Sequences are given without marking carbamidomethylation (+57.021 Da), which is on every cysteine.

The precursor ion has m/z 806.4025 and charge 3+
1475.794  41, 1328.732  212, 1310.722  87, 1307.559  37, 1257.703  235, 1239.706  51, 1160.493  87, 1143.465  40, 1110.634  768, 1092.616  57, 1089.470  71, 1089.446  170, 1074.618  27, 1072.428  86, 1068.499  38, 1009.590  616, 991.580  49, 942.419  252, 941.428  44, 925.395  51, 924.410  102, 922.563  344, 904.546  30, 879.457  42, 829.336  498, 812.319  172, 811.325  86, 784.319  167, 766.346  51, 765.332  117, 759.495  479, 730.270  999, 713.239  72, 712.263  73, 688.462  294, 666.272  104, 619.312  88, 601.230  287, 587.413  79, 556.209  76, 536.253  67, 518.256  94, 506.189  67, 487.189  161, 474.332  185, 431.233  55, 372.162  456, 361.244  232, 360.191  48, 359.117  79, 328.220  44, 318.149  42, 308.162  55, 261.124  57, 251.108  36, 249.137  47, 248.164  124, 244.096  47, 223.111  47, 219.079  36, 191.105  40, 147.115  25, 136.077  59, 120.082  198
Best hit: (pyro)-QLM(ox)DNEVLM(ox)AFTSYATIILTK, probability 99%
Elemental formula: C108H173N23O35S2
Calculated monoisotopic mass: 2416.1906 Da
Cleavages seen: 18 of 20
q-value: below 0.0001
Neutral mass: 2416.186 Da
Assignments: Imm-F (120.08), Imm-Y (136.08), y1 (147.12), int(M(ox)A) (219.08), y2 (248.16), int(LM(ox)) (261.12), b3-CH4SO (308.16), int(TII) (328.22), int(DNE) (359.12), y3 (361.24), b3 (372.16), int(VLM(ox)A) (431.23), y4 (474.33), b4 (487.19), y5 (587.41), b5 (601.23), b6-CH4SO (666.27), y6 (688.46), b6-H2O (712.26), b6-NH3 (713.24), b6 (730.27), y7 (759.50), b7-H2O (811.33), b7-NH3 (812.32), b7 (829.34), y8-H2O (904.55), y8 (922.56), b8-H2O (924.41), b8-NH3 (925.40), b8 (942.42), y9-H2O (991.58), y9 (1009.59), b9-NH3 (1072.43), b9 (1089.47), y10-H2O (1092.62), y10 (1110.63), b10-NH3 (1143.47), b10 (1160.49), y11-H2O (1239.71), y11 (1257.70), b11 (1307.56), y12-H2O (1310.72), y12 (1328.73), y13 (1475.79)

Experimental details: Digest: trypsin.